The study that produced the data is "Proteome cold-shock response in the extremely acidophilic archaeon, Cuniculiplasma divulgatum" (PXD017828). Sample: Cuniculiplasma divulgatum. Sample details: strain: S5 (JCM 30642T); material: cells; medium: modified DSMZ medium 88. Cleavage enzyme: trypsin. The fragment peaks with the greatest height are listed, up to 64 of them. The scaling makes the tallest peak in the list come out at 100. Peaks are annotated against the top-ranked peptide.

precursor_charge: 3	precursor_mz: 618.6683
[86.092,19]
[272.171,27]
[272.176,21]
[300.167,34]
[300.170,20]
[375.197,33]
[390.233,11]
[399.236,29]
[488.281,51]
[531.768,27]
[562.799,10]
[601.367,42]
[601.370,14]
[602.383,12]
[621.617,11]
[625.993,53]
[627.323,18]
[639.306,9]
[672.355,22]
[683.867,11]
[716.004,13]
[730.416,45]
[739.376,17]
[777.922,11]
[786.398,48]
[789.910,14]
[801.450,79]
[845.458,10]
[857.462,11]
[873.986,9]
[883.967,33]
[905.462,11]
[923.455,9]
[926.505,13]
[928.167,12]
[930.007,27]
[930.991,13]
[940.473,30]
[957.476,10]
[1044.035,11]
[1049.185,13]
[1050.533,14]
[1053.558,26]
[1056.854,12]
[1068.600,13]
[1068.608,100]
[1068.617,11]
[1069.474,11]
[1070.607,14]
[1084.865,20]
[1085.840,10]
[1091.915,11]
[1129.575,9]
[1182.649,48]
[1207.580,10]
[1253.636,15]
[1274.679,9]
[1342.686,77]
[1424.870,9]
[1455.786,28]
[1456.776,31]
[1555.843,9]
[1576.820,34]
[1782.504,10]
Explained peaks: [(375.197, "y3"), (488.281, "y4"), (601.367, "y5"), (730.416, "y6"), (801.450, "y7"), (1068.608, "y10"), (1182.649, "y11"), (1342.686, "y12"), (1455.786, "y13"), (777.922, "y14^2"), (300.170, "b2"), (399.236, "b3"), (672.355, "b5"), (786.398, "b6"), (940.473, "b8"), (1053.558, "b9"), (1253.636, "b11"), (923.455, "b8-NH3"), (272.176, "a2")]
Best match: WLVLC(cam)NPGLAEIIAER
Assignment confidence: 99%
Modifications: carbamidomethylation on C5; Calculated monoisotopic mass: 1852.9869 Da; Bond coverage: 11 of 15; Protein: Glycogen phosphorylase, muscle form (PYGM, P00489); Position in protein: 492-507